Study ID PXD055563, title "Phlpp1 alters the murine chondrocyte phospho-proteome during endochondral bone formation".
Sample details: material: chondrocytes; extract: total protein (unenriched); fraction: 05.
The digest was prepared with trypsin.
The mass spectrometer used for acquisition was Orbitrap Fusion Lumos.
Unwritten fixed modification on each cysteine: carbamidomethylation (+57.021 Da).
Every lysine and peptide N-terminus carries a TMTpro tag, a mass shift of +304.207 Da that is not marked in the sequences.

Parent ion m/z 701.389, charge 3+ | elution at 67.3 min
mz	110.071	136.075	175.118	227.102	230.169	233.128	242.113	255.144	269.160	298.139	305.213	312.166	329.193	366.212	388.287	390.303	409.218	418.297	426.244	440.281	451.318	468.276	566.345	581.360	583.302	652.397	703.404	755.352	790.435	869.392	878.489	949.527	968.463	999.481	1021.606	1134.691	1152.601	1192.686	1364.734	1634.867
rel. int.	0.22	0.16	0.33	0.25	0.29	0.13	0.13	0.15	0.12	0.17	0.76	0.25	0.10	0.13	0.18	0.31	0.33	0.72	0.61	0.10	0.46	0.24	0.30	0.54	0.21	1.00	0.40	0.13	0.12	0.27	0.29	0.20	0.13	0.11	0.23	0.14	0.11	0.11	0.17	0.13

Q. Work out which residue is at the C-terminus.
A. R, arginine.

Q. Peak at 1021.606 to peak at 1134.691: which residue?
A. The gap comes to 113.085. The residue that fits is leucine or isoleucine (L/I), residue mass 113.084.

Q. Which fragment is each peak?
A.
mz,ion
175.118,y1
329.193,y3
426.244,y4
1021.606,y6
1134.691,y7
1634.867,y12
468.276,b1
583.302,b2
755.352,b4
869.392,b5
968.463,b6
312.166,y3-17
409.218,y4-17
440.281,a1
136.075,imm(Y)
305.213,cleaved tag

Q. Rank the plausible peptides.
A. YN[Deamidated]GDNVIYKPPGR (0.99)

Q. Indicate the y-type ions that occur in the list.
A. y1, y3, y4, y6, y7 and y12.

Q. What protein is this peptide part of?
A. Endoplasmic reticulum resident protein 44 (Erp44, Q9D1Q6), residues 204 to 216.

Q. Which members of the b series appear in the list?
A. b1, b2, b4, b5 and b6.

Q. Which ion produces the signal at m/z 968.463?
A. The ion b6 gives the peak at m/z 968.463; it corresponds to the first 6 residues (YNGDNV), charge 1+.